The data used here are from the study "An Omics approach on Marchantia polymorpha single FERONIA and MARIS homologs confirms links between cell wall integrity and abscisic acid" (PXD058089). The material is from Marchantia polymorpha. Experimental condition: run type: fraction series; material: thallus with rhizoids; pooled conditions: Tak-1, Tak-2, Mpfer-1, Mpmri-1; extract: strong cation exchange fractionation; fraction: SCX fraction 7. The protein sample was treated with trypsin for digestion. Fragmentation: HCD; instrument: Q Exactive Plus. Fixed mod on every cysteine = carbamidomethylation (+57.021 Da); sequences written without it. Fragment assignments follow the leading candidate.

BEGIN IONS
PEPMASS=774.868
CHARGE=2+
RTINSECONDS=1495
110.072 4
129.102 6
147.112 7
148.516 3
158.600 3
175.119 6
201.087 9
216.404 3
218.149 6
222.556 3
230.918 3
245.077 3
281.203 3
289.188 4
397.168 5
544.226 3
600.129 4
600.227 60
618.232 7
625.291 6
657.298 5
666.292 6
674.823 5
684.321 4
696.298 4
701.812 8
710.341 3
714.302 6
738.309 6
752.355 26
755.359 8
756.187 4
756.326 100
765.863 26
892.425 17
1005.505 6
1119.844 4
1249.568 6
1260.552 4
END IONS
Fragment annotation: 147.11 (y1), 218.15 (y2), 289.19 (y3), 684.32 (y6), 755.36 (y7), 892.43 (y8), 1005.51 (y9), 1249.57 (y11), 625.29 (y11^2), 674.82 (y12^2), 710.34 (y13^2), 201.09 (b2), 544.23 (b5), 657.30 (b6), 1260.55 (b11), 666.29 (b12^2), 701.81 (b13^2), 129.10 (y1-18), 397.17 (b4-18), 765.86 (p-18^2), 110.07 (imm H)
ID: EAVDEIHAEHEAAK
Match probability: 99%
Molecular formula: C65H101N19O25
Theoretical neutral mass: 1547.7216 Da
Share of listed intensity explained: 38%
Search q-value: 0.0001
Observed mass: 1547.721 Da
Residues the ladder does not order: D4-E5, E9-E11